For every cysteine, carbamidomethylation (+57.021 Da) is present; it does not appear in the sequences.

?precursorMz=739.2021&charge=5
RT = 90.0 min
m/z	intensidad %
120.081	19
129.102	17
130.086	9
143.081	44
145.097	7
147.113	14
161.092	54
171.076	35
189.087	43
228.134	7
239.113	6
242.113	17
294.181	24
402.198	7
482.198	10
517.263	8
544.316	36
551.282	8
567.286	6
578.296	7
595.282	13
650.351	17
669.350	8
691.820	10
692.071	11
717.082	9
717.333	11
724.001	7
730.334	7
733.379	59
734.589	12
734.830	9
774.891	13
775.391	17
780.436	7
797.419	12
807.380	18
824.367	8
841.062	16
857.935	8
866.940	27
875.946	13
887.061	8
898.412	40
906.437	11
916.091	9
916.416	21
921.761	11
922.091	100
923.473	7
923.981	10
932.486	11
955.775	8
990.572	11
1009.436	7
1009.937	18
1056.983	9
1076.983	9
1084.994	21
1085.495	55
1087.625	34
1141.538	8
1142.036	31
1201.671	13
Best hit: RSNQQTLATHSLQPSTILSSNIINPPISQAPIHK
How sure: high, 90%
Mods: none
Elemental formula: C160H267N49O51
Calculated mass: 3690.9806 Da
Precursor mass error: -1.7 ppm
Backbone bonds with an ion: 9 of 33
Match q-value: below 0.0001
Protein: Protein PRRC2C-like (LOC113493000, A0A7E5VE28)
Residues: 824-857
Taxon: Trichoplusia ni
Neutral mass: 3690.974 Da
Fragment assignments:
129.102: y1-H2O+
130.086: y1-NH3+
147.113: y1+
402.198: int LSSN
544.316: y10++
669.350: b12++
733.379: b13++
780.436: y7+
866.940: b16-H2O++
875.946: b16++
923.981: b17-NH3++
932.486: b17++
990.572: y9+
1087.625: y10+
1201.671: y11+

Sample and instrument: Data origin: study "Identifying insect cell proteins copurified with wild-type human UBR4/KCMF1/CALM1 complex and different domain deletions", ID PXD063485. The sample derives from Trichoplusia ni. Sample conditions: strain: High Five cells; material: purified recombinant human UBR4/KCMF1/CALM1 complex with copurified insect proteins; extract: HisTrap affinity and size-exclusion purification. The proteins were cleaved with trypsin. The spectra come from Orbitrap Exploris 480, and fragmentation was by HCD.